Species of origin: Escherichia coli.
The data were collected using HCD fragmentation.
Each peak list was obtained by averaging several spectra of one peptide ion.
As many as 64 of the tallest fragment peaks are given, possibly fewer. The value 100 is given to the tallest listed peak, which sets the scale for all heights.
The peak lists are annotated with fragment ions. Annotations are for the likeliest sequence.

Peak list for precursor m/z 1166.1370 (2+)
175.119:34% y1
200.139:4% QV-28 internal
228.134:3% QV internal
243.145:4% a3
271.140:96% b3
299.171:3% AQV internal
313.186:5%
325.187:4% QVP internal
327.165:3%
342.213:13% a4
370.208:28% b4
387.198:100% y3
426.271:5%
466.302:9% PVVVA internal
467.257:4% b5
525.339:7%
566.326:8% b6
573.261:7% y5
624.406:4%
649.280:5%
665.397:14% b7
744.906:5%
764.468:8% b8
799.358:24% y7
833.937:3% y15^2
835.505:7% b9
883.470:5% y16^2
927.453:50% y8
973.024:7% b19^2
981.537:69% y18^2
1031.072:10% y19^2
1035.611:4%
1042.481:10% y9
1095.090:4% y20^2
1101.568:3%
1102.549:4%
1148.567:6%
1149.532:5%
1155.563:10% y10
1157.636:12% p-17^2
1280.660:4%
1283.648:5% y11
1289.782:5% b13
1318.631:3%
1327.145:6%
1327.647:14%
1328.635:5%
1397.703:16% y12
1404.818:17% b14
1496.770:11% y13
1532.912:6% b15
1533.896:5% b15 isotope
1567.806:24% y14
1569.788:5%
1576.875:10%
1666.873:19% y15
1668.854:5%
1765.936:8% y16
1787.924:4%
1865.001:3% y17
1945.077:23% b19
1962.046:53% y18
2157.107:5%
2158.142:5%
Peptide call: AAQVPVVVAVNKIDKPEADPDR, 99%
Modified residues: none; Chemical formula: C102H171N29O33; Calculated mass: 2330.2594 Da; Explained intensity: 86%; Bonds covered: 17 of 21; From protein: Translation initiation factor IF-2 (infB, P0A705); Protein positions: 488-509